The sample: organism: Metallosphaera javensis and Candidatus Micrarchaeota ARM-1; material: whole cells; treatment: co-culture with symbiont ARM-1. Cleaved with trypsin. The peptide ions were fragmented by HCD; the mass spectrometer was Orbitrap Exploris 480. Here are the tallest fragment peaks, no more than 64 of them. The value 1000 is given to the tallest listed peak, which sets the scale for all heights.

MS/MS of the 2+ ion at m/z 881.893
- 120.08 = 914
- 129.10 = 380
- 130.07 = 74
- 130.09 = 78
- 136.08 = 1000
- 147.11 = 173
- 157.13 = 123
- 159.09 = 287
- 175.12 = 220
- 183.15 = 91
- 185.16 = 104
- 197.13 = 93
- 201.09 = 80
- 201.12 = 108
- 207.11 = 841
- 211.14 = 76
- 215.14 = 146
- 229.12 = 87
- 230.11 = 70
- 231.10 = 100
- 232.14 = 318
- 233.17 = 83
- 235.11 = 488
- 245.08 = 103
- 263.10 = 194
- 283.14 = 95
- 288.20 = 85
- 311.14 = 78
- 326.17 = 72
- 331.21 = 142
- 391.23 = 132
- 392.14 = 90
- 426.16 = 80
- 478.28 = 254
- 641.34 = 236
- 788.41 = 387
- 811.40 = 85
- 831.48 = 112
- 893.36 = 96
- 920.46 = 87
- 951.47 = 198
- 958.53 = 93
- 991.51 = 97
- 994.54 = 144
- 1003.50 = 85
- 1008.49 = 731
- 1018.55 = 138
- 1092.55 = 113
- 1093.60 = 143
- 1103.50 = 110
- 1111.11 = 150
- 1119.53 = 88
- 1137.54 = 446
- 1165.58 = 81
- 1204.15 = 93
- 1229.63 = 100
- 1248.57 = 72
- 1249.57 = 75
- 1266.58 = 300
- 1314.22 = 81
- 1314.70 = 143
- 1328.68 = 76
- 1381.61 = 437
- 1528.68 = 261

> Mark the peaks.
120.08 = imm. F; 136.08 = imm. Y; 175.12 = y1; 207.11 = a2; 232.14 = y2; 235.11 = b2; 245.08 = int(DE); 263.10 = int(FD); 283.14 = int(YF-CO); 311.14 = int(YF); 331.21 = y3; 392.14 = int(FDE); 426.16 = int(YFD); 478.28 = y4; 641.34 = y5; 788.41 = y6; 951.47 = y7; 1008.49 = y8; 1119.53 = y9-H2O; 1137.54 = y9; 1248.57 = y10-H2O; 1249.57 = y10-H2O M+1; 1266.58 = y10; 1381.61 = y11; 1528.68 = y12

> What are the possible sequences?
1. AYFDEEGYFYFVGR (99%)

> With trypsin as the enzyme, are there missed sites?
Zero.